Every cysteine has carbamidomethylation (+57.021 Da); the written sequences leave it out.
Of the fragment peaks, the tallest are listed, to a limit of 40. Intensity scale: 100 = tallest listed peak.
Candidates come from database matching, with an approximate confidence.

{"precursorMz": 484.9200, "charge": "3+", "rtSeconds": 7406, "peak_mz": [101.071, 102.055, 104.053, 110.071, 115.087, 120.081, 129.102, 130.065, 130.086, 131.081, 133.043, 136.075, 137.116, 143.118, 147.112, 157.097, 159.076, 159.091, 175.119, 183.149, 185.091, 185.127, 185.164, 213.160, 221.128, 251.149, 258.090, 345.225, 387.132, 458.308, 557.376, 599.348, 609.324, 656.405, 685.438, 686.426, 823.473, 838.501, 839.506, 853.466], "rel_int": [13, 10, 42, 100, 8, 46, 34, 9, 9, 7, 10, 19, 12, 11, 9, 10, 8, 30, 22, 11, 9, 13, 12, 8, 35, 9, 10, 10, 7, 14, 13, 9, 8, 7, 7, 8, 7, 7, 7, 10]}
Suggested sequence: MPCQLHQ[Deamidated]VIVAR
Confidence in the match: 85%
Alternative assignments: MPCQ[Deamidated]LHQVIVAR 15%
These differ only in where the modification sits.
PTMs: deamidation on Q7; Elemental formula: C62H105N19O17S2; Monoisotopic mass: 1451.7377 Da; Mass error: +0.3 ppm; Bonds covered: 6 of 11; Taxon: Homo sapiens; Neutral mass: 1451.738 Da; Stretches of unproven order: M1-L5, V10-A11
Assigned peaks, assuming the first: 101.071 (imm(Q)) | 104.053 (imm(M)) | 110.071 (imm(H)) | 133.043 (imm(C(cam))) | 175.119 (y1) | 345.225 (y3) | 458.308 (y4) | 557.376 (y5) | 686.426 (y6) | 823.473 (y7)

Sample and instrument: Species sampled: Homo sapiens. Sample conditions: method: SILAC spike-in standard, Q Exactive LC-MS/MS. Digestion: trypsin. Ion dissociation was performed by HCD.